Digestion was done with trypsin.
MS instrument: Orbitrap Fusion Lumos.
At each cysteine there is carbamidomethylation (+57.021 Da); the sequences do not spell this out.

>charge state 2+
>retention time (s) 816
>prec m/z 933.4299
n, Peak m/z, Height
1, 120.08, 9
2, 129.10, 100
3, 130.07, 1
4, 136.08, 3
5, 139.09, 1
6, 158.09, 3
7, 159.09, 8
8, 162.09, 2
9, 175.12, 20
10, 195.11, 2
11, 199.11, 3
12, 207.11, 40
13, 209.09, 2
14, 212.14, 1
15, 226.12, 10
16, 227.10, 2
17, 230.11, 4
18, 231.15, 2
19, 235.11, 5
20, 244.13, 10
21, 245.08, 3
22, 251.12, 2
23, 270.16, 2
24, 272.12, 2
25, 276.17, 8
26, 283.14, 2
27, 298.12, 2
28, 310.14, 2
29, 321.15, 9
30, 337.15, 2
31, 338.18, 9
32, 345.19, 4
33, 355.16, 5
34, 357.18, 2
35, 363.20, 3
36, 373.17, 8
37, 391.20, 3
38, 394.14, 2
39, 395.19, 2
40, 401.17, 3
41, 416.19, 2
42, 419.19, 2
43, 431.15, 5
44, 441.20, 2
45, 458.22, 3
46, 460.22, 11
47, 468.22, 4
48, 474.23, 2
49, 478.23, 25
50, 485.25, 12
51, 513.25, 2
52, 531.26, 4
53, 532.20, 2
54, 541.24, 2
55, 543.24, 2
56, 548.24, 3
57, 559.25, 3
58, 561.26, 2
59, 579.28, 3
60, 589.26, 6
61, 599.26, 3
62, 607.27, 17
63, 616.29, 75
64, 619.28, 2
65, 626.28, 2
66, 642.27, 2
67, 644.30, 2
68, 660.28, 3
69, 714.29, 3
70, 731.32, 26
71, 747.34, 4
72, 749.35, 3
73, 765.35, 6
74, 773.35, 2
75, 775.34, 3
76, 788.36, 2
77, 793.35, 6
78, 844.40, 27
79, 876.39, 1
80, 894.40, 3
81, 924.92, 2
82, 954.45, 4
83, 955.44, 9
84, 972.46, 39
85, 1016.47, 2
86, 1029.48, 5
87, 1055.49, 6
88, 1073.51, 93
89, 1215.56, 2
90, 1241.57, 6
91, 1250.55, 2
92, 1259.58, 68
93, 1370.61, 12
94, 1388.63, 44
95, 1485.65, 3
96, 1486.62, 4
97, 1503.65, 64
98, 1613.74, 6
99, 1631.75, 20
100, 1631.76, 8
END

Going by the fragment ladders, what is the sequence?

Precursor at m/z 933.4299 and 2+, hence neutral mass 1864.845 Da.

y series | from C-terminus | start H2O + H+ (19.018):
y1 175.12: +156.10 = R
y2 338.18: +163.06 = Y
y3 485.25: +147.07 = F
y4 616.29: +131.04 = M
y5 731.32: +115.03 = D
y6 844.40: +113.08 = L/I
y7 972.46: +128.06 = Q
y8 1073.51: +101.05 = T
y9 1259.58: +186.07 = W
y10 1388.63: +129.05 = E
y11 1503.65: +115.02 = D
y12 1631.75: +128.10 = K
Remainder from the last y ion to MH+: 234.10 = a gap that could be A + Y, or F + S, or H + P

b series read N-terminus first; origin at a proton (1.007):
b2 235.11: +234.10 = a gap that could be A + Y, or F + S, or H + P
b3 363.20: +128.09 = K
b4 478.23: +115.03 = D
b5 607.27: +129.04 = E
b6 793.35: +186.08 = W
b7 894.40: +101.05 = T

So far the sequence reads <gap 234.10>KDEWTQLDMFYR, with masses in place of the unread parts. Any L could be I.

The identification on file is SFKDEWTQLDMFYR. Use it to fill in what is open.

SF accounts for the 234.10 gap (calc. 234.100).
Calculated mass 1864.845 Da; observed 1864.845 Da.

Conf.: 0.99
Assignments: 1073.51 (y8); 616.29 (y4); 1259.58 (y9); 1503.65 (y11); 1388.63 (y10); 207.11 (a2); 972.46 (y7); 844.40 (y6); 731.32 (y5); 478.23 (b4); 1631.75 (y12); 175.12 (y1); 607.27 (b5); 485.25 (y3); 1370.61 (y10-18); 460.22 (b4-18); 244.13 (internal KD); 321.15 (y2-17); 955.44 (y7-17); 338.18 (y2); 120.08 (Imm-F); 276.17 (internal FK); 159.09 (Imm-W); 373.17 (internal KDE); 1241.57 (y9-18); 1055.49 (y8-18); 765.35 (a6); 589.26 (b5-18); 793.35 (b6); 1613.74 (y12-18); 235.11 (b2); 355.16 (internal KDE-18); 431.15 (internal DEW); 468.22 (y3-17); 954.45 (y7-18); 345.19 (b3-18); 230.11 (internal TQ); 1486.62 (y11-17); 714.29 (y5-17); 158.09 (y1-17); 579.28 (a5); 1485.65 (y11-18); 458.22 (internal TQLD); 559.25 (internal KDEW); 363.20 (b3); 136.08 (Imm-Y); 245.08 (internal DE); 391.20 (internal FKD); 599.26 (y4-17); 775.34 (b6-18); 894.40 (b7); 357.18 (internal QLD); 924.92 (p-17^2); 532.20 (internal DEWT); 394.14 (internal DMF); 416.19 (internal WTQ); 876.39 (b7-18)